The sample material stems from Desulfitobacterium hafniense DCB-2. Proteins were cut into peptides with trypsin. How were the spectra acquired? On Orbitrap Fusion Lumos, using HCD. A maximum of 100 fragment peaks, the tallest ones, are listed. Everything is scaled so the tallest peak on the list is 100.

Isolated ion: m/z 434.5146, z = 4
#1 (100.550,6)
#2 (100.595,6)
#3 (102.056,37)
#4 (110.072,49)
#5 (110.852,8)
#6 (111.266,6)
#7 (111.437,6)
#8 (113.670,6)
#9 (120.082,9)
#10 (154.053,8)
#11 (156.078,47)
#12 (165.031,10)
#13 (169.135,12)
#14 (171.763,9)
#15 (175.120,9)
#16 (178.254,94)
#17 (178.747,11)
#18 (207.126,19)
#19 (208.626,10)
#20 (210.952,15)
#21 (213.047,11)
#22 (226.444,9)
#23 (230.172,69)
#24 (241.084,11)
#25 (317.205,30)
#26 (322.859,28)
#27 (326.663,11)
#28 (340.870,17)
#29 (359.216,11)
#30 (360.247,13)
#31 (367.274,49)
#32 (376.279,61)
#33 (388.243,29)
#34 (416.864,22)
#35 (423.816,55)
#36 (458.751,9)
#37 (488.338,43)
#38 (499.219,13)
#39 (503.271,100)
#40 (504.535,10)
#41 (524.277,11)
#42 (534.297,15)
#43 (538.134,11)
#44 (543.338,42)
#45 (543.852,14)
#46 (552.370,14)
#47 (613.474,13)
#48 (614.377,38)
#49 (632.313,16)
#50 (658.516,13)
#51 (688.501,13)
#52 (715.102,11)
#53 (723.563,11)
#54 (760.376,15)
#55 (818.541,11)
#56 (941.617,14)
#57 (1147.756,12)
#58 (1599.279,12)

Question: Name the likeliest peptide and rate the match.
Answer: (+229.16)-SADEQEIK(+229.16)K(+229.16), 0.99

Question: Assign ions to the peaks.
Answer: 376.279 is y(1), 367.274 is y(2)++, 423.816 is y(3)++, 488.338 is y(4)++, 552.370 is y(5)++, 317.205 is b(1), 388.243 is b(2), 503.271 is b(3), 632.313 is b(4), 760.376 is b(5), 543.852 is y(5)-NH3++, 360.247 is a(2), 102.056 is imm(E), 230.172 is tag ion

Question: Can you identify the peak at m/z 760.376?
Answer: The identity of the m/z 760.376 peak is b(5): the first 5 residues (SADEQ), charge 1+.

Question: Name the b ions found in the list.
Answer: b1, b2, b3, b4 and b5.

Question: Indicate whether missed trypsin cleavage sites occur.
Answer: 1 left uncut: after K8.